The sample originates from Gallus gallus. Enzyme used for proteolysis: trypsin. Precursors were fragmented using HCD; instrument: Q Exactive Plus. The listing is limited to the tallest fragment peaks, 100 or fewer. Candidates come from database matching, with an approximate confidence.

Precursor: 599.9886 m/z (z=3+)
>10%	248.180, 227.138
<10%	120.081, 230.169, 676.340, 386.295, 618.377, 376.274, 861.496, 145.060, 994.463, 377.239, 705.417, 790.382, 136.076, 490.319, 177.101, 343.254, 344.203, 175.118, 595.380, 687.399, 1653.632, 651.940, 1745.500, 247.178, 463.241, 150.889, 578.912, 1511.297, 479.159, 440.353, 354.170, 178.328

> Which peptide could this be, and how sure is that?
(tmt)-FLQSVGFNPFQER [near certain, 99%]

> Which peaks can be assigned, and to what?
120.081 immonium F; 175.118 y1; 230.169 cleaved tag; 377.239 b1; 490.319 b2; 618.377 b3; 676.340 y5; 687.399 b4-H2O; 705.417 b4; 790.382 y6; 861.496 b6; 994.463 y8

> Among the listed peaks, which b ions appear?
b1, b2, b3, b4 and b6.

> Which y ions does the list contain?
y1, y5, y6 and y8.